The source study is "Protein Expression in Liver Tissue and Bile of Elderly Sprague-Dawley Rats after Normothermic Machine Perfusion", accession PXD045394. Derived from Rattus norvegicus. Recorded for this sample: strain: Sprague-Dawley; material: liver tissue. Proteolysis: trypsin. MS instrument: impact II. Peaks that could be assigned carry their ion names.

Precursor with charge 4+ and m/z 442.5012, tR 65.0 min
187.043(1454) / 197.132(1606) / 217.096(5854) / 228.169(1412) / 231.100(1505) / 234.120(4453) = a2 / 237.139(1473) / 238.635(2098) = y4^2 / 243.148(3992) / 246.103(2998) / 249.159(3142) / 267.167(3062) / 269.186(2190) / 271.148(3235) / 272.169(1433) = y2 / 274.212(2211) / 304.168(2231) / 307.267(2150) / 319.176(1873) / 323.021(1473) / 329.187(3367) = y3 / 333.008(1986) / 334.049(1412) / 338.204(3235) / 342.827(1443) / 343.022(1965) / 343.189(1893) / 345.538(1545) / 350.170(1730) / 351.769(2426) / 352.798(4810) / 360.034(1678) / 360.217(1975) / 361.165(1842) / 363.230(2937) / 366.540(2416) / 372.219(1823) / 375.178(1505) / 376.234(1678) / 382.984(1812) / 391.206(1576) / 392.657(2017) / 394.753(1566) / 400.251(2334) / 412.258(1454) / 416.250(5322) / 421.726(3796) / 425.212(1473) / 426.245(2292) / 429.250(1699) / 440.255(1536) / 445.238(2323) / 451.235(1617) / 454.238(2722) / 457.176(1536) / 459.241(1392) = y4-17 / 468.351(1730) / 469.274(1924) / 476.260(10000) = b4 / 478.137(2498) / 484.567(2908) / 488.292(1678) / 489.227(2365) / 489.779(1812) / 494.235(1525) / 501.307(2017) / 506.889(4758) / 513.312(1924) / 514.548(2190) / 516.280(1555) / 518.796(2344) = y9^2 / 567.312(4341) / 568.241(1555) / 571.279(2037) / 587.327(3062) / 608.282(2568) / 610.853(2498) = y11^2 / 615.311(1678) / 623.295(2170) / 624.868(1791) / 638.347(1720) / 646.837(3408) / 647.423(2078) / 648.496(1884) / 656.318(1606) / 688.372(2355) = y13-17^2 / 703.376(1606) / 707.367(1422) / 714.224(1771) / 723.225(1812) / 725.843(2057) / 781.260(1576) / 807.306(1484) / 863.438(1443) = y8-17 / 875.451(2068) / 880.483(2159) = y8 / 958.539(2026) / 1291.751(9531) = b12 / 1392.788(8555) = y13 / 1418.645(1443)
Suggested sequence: NFLTAAIRPHGIFGPR (prob. 99%)
Precursor mass error: +1.0 ppm
Cleavages seen: 8 of 15
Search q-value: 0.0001
Organism: Rattus norvegicus
Stretches of unproven order: N1-L3, A6-I7, P9-I12, P15-R16